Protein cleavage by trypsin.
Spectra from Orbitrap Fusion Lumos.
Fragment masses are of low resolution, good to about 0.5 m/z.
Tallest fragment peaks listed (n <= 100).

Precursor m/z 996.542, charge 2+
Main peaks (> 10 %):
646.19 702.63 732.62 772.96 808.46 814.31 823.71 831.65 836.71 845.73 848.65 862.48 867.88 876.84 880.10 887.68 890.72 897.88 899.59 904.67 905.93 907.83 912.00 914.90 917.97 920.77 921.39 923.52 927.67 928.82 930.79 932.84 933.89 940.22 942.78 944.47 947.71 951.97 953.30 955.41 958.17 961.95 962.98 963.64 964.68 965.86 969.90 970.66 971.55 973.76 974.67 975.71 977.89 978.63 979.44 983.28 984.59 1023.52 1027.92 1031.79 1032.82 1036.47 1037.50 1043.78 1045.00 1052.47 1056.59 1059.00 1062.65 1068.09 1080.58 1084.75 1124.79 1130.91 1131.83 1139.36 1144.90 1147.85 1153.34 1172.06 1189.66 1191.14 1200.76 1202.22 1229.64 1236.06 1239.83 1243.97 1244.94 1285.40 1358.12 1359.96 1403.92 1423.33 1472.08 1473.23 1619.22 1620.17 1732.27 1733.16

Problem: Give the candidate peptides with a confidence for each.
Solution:
1. M(+15.99)ILFNNLVVTELVDDIK | secure

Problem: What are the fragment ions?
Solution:
mz,ion
702.63,y6
732.62,b6-NH3
831.65,y7
845.73,b7-NH3
923.52,y16^2
932.84,y8
933.89,y8 isotope
961.95,b8
962.98,b8 isotope
1031.79,y9
1032.82,y9 isotope
1043.78,b9-NH3
1130.91,y10
1131.83,y10 isotope
1144.90,b10-NH3
1243.97,y11
1244.94,y11 isotope
1358.12,y12
1403.92,b12
1472.08,y13
1473.23,y13 isotope
1619.22,y14
1620.17,y14 isotope
1732.27,y15

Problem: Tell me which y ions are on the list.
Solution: y6, y7, y8, y9, y10, y11, y12, y13, y14, y15 and y16.

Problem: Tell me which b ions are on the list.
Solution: b8 and b12.

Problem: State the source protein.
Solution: snRNP core protein D2 (SELMODRAFT_439675, D8R4X9), residues 647 to 663 (shared; other genes: 1).